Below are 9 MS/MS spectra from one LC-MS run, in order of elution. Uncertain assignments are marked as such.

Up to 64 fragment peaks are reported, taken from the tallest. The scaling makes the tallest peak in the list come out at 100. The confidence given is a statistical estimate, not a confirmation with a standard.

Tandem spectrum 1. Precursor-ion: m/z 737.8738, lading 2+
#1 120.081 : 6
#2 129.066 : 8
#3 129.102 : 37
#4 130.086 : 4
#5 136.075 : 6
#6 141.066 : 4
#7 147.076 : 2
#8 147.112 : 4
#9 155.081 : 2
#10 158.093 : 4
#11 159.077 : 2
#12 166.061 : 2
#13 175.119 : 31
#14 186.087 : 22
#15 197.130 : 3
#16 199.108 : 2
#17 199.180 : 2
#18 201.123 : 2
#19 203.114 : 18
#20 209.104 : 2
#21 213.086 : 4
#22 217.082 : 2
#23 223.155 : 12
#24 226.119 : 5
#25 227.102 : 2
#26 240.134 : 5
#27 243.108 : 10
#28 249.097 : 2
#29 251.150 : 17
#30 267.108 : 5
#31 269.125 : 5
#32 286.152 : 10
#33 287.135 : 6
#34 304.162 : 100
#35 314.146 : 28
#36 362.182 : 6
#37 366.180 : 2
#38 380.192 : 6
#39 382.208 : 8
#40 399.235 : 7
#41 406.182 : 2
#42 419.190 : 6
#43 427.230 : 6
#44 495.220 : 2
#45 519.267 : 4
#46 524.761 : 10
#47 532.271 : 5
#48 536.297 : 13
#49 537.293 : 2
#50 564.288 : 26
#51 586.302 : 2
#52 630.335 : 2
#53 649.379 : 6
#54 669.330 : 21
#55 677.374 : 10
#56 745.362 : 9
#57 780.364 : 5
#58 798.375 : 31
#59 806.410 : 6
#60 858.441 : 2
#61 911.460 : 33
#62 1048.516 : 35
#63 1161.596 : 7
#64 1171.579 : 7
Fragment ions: 175.119 is y1, 304.162 is y2, 419.190 is y3, 532.271 is y4, 669.330 is y5, 798.375 is y6, 911.460 is y7, 1048.516 is y8, 524.761 is y8++, 1161.596 is y9, 129.066 is b2, 186.087 is b3, 314.146 is b4, 427.230 is b5, 564.288 is b6, 677.374 is b7, 806.410 is b8, 1171.579 is b11, 586.302 is b11++, 286.152 is y2-H2O, 287.135 is y2-NH3, 780.364 is y6-H2O, 158.093 is a3, 399.235 is a5, 536.297 is a6, 649.379 is a7, 223.155 is internal-IH-CO, 243.108 is internal-GGQ, 249.097 is internal-EH-H2O, 251.150 is internal-IH, 267.108 is internal-EH, 362.182 is internal-HIE-H2O, 366.180 is internal-HLD, 380.192 is internal-HIE, 495.220 is internal-EHLD
Peptide candidates:
  AGGQIHIEHLDER (very high, 99%)

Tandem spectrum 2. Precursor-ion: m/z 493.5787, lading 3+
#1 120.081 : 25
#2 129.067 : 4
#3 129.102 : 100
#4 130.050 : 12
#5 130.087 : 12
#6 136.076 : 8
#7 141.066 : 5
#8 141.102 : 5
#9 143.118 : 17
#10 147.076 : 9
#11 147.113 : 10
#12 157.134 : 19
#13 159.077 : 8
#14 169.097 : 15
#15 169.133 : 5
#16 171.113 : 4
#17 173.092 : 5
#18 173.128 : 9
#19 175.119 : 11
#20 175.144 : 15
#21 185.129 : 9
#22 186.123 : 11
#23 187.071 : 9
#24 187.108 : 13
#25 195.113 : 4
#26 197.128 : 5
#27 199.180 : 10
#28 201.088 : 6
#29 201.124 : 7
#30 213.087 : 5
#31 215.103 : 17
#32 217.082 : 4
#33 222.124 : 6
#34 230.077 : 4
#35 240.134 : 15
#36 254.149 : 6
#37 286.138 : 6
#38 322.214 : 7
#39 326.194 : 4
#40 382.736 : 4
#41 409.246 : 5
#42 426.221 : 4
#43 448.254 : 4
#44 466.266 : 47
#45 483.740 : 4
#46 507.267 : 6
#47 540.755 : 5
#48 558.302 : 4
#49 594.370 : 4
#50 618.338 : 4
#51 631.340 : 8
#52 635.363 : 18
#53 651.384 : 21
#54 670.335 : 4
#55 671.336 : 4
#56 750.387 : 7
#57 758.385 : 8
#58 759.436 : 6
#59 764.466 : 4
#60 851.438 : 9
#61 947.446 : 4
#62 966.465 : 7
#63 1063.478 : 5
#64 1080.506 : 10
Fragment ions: 147.113 is y1, 635.363 is y5, 750.387 is y6, 851.438 is y7, 426.221 is y7++, 966.465 is y8, 483.740 is y8++, 1080.506 is y9, 540.755 is y9++, 215.103 is b2, 286.138 is b3, 129.102 is y1-H2O, 130.087 is y1-NH3, 618.338 is y5-NH3, 1063.478 is y9-NH3, 187.108 is a2, 120.081 is imm F
Peptide candidates:
  VDALNDTDFRGQK (very high, 99%)

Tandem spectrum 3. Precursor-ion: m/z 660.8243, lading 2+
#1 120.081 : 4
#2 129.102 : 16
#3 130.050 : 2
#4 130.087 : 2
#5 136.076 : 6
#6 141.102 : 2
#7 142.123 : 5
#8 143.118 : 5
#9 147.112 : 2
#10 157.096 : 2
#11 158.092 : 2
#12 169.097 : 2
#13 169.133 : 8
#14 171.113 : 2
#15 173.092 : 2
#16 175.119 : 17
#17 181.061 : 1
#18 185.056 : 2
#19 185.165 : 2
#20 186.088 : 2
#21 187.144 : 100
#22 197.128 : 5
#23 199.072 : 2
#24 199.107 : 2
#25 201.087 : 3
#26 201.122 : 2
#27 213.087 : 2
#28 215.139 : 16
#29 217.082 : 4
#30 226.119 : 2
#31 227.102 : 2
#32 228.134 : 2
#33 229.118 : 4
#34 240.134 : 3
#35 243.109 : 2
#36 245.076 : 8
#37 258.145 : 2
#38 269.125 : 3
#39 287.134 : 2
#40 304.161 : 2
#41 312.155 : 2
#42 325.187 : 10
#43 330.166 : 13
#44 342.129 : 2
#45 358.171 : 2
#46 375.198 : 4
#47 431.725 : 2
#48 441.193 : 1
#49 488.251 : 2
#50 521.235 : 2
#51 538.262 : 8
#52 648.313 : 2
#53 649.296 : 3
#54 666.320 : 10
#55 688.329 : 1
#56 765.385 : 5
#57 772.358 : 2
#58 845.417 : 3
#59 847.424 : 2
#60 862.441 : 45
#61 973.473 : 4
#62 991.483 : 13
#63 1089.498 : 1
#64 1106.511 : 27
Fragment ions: 175.119 is y1, 304.161 is y2, 375.198 is y3, 538.262 is y4, 666.320 is y5, 765.385 is y6, 862.441 is y7, 431.725 is y7++, 991.483 is y8, 1106.511 is y9, 215.139 is b2, 330.166 is b3, 158.092 is y1-NH3, 287.134 is y2-NH3, 358.171 is y3-NH3, 521.235 is y4-NH3, 648.313 is y5-H2O, 649.296 is y5-NH3, 845.417 is y7-NH3, 973.473 is y8-H2O, 197.128 is b2-H2O, 312.155 is b3-H2O, 441.193 is b4-H2O, 187.144 is a2, 173.092 is internal-AE-CO, 199.107 is internal-EP-CO, 201.087 is internal-AE, 201.122 is internal-ID-CO, 217.082 is internal-DE-CO, 227.102 is internal-EP, 228.134 is internal-VQ, 229.118 is internal-ID, 245.076 is internal-DE, 325.187 is internal-PVQ, 342.129 is internal-DEP, 488.251 is internal-PVQY, 688.329 is internal-PVQYAE, 136.076 is imm Y
Peptide candidates:
  TIDEPVQYAER (very high, 99%)

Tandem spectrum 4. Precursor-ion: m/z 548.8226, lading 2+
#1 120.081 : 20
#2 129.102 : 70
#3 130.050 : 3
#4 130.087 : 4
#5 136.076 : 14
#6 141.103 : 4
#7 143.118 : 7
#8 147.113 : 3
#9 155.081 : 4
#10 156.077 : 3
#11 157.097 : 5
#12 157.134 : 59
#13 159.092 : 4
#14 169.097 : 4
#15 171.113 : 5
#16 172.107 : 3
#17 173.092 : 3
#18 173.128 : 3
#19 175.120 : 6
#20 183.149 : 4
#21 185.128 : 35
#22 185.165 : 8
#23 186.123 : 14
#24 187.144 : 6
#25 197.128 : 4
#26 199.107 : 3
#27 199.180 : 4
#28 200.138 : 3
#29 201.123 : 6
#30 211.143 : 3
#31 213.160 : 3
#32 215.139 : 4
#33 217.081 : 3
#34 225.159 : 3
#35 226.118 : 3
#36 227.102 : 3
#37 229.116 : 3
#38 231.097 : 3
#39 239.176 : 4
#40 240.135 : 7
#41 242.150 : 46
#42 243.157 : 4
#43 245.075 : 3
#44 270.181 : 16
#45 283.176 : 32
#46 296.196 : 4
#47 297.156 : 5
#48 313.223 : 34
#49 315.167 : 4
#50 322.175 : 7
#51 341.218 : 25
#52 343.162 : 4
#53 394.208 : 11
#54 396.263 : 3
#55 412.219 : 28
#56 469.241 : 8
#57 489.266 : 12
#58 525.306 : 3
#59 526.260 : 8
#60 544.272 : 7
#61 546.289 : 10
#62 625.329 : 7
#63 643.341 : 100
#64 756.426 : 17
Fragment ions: 489.266 is y5, 546.289 is y6, 643.341 is y7, 322.175 is y7++, 756.426 is y8, 185.128 is b2, 242.150 is b3, 341.218 is b4, 157.097 is y2-H2O, 343.162 is y4-H2O, 625.329 is y7-H2O, 157.134 is a2, 313.223 is a4, 143.118 is internal-IG-CO, 155.081 is internal-PG, 171.113 is internal-IG, 183.149 is internal-IP-CO, 185.165 is internal-VI-CO, 186.123 is internal-GK, 211.143 is internal-IP, 213.160 is internal-VI, 270.181 is internal-IGV, 283.176 is internal-PGK, 297.156 is internal-GKE-H2O, 315.167 is internal-GKE, 396.263 is internal-IPGK, 412.219 is internal-PGKE, 469.241 is internal-PGKEG, 526.260 is internal-PGKEGG
Peptide candidates:
  AIGVIPGKEGGV (very high, 99%)

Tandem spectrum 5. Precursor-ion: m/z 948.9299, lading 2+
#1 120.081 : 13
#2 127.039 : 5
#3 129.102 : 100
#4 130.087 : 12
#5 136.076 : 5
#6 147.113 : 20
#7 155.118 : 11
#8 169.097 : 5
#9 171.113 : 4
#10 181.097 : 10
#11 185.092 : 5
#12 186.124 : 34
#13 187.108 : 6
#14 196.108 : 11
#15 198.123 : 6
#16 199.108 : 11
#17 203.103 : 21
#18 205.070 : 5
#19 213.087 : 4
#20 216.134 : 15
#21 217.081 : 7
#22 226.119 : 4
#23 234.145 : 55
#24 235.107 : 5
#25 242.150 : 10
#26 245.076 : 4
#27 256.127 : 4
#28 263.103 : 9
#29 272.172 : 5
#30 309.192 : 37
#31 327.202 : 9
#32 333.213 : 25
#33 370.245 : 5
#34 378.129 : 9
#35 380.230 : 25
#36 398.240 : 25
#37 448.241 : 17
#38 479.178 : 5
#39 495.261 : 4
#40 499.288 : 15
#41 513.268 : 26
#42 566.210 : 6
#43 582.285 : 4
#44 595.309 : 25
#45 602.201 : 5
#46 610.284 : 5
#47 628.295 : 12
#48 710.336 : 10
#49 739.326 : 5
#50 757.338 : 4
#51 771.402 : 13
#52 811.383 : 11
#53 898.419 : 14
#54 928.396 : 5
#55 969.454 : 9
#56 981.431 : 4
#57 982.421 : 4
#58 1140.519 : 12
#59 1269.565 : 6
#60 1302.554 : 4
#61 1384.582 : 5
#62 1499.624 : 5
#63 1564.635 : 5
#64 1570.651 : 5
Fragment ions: 147.113 is y1, 234.145 is y2, 333.213 is y3, 448.241 is y4, 595.309 is y5, 710.336 is y6, 811.383 is y7, 898.419 is y8, 969.454 is y9, 1140.519 is y11, 1269.565 is y12, 1384.582 is y13, 1499.624 is y14, 1570.651 is y15, 199.108 is b2, 327.202 is b3, 398.240 is b4, 513.268 is b5, 628.295 is b6, 757.338 is b7, 928.396 is b9, 1302.554 is b13, 1564.635 is b15, 129.102 is y1-H2O, 130.087 is y1-NH3, 216.134 is y2-H2O, 181.097 is b2-H2O, 309.192 is b3-H2O, 380.230 is b4-H2O, 495.261 is b5-H2O, 610.284 is b6-H2O, 739.326 is b7-H2O, 981.431 is b10-H2O, 982.421 is b10-NH3, 171.113 is a2, 370.245 is a4, 169.097 is internal-VS-H2O, 186.124 is internal-GK, 187.108 is internal-VS, 217.081 is internal-TD, 235.107 is internal-DF-CO, 245.076 is internal-DE, 263.103 is internal-DF, 378.129 is internal-DFD, 479.178 is internal-TDFD, 120.081 is imm F
Peptide candidates:
  [Formyl]-IGKADDEGNASTDFDVSK (high, 85%)

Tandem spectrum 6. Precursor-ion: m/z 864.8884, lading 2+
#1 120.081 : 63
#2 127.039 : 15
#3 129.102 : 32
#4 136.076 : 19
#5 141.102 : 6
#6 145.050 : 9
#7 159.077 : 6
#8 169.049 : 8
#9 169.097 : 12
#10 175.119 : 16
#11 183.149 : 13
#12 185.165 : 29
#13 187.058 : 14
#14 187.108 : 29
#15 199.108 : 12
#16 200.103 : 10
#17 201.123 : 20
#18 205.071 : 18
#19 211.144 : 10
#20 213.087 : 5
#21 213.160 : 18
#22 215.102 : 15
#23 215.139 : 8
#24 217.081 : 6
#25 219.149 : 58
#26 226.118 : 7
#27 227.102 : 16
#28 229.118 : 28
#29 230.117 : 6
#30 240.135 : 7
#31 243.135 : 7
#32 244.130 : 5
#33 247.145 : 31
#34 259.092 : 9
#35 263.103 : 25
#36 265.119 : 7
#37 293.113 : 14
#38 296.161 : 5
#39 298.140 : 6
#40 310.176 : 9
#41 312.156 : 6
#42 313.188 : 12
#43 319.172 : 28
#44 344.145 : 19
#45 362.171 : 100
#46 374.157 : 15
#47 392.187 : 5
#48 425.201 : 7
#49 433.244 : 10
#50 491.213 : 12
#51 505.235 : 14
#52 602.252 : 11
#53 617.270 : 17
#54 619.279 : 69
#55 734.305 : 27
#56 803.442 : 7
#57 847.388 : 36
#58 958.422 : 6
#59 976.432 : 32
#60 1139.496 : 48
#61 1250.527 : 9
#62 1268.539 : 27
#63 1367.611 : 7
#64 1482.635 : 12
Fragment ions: 175.119 is y1, 319.172 is y3, 505.235 is y5, 619.279 is y6, 734.305 is y7, 847.388 is y8, 976.432 is y9, 1139.496 is y10, 1268.539 is y11, 1367.611 is y12, 1482.635 is y13, 247.145 is b2, 362.171 is b3, 602.252 is y6-NH3, 958.422 is y9-H2O, 1250.527 is y11-H2O, 219.149 is a2, 187.108 is internal-DV-CO, 201.123 is internal-VE-CO, 215.102 is internal-DV, 215.139 is internal-EL-CO, 229.118 is internal-VE, 243.135 is internal-EL, 263.103 is internal-FD, 265.119 is internal-EY-CO, 293.113 is internal-EY, 344.145 is internal-DVE, 491.213 is internal-FDVE, 120.081 is imm F, 136.076 is imm Y
Peptide candidates:
  VFDVEYELDNGEGSR (very high, 99%)

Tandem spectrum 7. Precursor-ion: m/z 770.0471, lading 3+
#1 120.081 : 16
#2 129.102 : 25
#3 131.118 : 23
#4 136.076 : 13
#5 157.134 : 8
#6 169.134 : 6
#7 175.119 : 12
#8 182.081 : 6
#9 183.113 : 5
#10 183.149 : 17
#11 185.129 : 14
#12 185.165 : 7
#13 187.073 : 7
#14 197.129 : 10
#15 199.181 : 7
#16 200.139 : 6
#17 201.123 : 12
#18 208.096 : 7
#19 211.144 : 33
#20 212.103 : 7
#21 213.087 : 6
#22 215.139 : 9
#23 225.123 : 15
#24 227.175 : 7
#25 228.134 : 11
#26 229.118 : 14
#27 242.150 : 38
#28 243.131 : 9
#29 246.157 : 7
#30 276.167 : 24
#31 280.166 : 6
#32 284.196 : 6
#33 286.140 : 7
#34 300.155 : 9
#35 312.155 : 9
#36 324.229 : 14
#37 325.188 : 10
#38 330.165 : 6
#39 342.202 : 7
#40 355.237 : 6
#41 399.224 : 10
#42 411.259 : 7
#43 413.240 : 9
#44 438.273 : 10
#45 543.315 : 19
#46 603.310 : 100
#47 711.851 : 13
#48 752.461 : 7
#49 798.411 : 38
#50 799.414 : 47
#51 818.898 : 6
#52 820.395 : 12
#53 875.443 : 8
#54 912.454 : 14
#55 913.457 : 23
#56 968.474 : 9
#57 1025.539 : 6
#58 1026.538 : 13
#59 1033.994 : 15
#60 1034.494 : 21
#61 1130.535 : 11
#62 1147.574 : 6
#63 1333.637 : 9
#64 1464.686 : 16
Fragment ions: 175.119 is y1, 276.167 is y2, 603.310 is y5, 711.851 is y12++, 818.898 is y14++, 875.443 is y15++, 968.474 is y17++, 1033.994 is y18++, 242.150 is b2, 225.123 is b2-NH3, 300.155 is internal-GEL, 342.202 is internal-ELV, 399.224 is internal-GELV, 136.076 is imm Y, 1034.494 is y18++ 13C
Peptide candidates:
  LQMGELVDTANRVYDPTETR (high, 90%)

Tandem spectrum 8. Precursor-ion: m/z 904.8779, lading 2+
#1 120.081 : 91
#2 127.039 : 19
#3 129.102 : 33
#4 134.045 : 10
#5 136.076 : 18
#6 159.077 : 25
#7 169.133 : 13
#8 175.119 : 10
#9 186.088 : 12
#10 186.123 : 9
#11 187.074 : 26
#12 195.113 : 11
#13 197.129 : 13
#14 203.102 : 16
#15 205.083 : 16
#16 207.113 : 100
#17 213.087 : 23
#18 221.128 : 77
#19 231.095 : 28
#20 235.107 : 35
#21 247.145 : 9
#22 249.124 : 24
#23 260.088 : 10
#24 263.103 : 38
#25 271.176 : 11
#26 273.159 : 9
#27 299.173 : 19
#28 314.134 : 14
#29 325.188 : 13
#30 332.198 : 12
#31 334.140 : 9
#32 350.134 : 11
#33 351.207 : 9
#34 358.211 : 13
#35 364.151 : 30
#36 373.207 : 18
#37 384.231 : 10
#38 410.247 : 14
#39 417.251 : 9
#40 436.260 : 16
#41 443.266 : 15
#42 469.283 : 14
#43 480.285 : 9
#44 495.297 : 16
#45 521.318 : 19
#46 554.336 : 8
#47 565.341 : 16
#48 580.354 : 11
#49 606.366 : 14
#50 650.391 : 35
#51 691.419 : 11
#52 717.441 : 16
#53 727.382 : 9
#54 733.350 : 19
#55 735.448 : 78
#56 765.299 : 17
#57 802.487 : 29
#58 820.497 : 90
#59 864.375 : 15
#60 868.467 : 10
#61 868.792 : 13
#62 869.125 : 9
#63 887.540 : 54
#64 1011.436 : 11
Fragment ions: 134.045 is y1, 205.083 is y2, 235.107 is b2, 350.134 is b3, 765.299 is b7, 864.375 is b8, 1011.436 is b9, 187.074 is y2-H2O, 207.113 is a2, 334.140 is internal-FDA, 364.151 is internal-TFD, 120.081 is imm F
Peptide candidates:
  SFDDGKDVFTETFDAD (moderate, 75%)

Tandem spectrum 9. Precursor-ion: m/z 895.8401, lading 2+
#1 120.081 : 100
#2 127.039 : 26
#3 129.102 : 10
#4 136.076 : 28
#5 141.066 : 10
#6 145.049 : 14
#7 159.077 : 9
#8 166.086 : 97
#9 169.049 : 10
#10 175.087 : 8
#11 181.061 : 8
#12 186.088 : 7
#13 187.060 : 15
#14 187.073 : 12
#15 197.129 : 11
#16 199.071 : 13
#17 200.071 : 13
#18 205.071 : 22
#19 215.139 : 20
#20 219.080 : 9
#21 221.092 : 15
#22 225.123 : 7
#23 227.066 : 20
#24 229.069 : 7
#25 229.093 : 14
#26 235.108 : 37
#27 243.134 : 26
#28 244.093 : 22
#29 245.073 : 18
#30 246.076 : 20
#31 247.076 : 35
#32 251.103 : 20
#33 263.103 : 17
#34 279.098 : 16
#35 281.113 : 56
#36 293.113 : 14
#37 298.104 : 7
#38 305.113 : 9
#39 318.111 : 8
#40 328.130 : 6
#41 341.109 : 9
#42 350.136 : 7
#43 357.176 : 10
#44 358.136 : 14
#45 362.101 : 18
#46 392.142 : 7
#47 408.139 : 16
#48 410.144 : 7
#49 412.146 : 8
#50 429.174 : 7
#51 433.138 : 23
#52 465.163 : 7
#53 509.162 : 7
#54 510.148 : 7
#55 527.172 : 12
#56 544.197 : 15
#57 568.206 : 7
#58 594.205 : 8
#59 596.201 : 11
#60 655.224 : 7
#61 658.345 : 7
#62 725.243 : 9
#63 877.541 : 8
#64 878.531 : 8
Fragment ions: 166.086 is y1, 281.113 is y2, 187.073 is b2, 318.111 is b3, 433.138 is b4, 596.201 is b5, 725.243 is b6, 263.103 is y2-H2O, 392.142 is y3-H2O, 159.077 is a2, 568.206 is a5, 357.176 is internal-NEL, 358.136 is internal-NNE, 362.101 is internal-DMD, 408.139 is internal-DYE, 429.174 is internal-ANNE, 120.081 is imm F, 136.076 is imm Y
Peptide candidates:
  ADMDYEDANNELEDF (very high, 99%)

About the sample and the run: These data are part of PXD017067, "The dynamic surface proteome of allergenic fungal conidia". Peptides were generated by digestion with trypsin. Measurements were performed with Q Exactive as the instrument.